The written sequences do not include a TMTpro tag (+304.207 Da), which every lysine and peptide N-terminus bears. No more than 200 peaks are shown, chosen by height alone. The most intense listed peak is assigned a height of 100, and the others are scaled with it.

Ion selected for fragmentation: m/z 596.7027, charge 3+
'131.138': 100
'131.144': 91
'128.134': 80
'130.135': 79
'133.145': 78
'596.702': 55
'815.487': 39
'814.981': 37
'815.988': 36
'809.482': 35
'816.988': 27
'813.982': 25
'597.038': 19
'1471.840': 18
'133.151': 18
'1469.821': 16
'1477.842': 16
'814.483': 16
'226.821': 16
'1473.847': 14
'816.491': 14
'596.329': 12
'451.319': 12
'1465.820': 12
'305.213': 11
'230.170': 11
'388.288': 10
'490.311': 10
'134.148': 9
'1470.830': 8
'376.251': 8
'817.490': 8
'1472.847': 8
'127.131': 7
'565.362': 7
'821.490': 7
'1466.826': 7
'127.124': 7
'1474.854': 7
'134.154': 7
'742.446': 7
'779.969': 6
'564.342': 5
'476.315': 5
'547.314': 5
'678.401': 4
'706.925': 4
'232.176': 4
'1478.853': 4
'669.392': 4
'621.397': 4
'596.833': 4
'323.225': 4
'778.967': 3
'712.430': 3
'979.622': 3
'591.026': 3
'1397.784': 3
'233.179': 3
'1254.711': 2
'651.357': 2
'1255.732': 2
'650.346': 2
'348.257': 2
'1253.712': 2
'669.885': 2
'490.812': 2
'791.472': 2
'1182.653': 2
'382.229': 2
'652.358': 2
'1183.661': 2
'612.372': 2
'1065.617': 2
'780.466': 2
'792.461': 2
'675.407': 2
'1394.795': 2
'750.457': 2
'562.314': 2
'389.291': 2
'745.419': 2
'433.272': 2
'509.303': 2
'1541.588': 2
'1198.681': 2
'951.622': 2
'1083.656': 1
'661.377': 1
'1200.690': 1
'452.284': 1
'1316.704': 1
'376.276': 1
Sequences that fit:
1) AGNKPFNK 99%
Mods: only the fixed ones; Precursor error: -0.7 ppm; Backbone bonds with an ion: 7 of 7; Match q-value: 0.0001; Order not fixed by the main ion series: none
Labelled peaks: tag reporter = 127.12; tag reporter = 127.13; tag reporter = 128.13; tag reporter = 130.14; tag reporter = 131.14; tag reporter = 131.14; tag reporter = 133.15; tag reporter = 133.15; tag reporter = 134.15; tag reporter = 134.15; cleaved tag = 305.21; a1+ = 348.26; b1+ = 376.25; b2+ = 433.27; y1+ = 451.32; b4++ = 490.31; b4++ M+1 = 490.81; b3+ = 547.31; y2+ = 565.36; precursor-NH3+++ = 591.03; precursor+++ = 596.70; precursor+++ M+1 = 597.04; b6++ = 612.37; y5++ = 621.40; b7++ = 669.39; y7++ = 706.93; y3+ = 712.43; y4-H2O+ = 791.47; y4-NH3+ = 792.46; y4+ = 809.48; a4+ = 951.62; b4+ = 979.62

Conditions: The sample was digested using trypsin. The instrument in this experiment was Orbitrap Fusion Lumos.